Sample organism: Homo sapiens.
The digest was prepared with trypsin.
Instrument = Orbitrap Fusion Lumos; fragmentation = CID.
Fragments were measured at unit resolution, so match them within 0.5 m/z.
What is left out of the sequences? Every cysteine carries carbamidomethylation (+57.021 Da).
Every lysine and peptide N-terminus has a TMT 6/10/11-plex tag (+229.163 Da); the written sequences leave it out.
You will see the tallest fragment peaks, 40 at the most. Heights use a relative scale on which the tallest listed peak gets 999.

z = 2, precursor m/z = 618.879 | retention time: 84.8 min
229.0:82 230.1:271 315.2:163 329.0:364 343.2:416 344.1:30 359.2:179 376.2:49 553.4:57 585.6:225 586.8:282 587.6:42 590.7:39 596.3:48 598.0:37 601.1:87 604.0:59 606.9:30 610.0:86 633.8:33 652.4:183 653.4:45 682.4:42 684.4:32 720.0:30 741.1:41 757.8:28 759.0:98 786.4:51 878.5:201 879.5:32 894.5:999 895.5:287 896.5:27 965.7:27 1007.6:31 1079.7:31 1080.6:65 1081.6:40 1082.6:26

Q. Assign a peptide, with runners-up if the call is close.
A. LPLVPESPR (high)

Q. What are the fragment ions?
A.
mz,ion
359.2,y3
684.4,y6
894.5,y8
343.2,b1
553.4,b3
652.4,b4
878.5,b6
965.7,b7
315.2,a1
610.0,precursor-H2O++
653.4,b4 13C
879.5,b6 13C
895.5,y8 13C

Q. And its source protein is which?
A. Zinc finger C3HC-type protein 1 (ZC3HC1, Q86WB0), residues 315 to 323.

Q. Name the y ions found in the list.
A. y3, y6 and y8.

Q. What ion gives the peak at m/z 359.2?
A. Ion: y3. m/z: 359.2. Corresponds to the last 3 residues (SPR), charge 1+.

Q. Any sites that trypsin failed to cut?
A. Zero.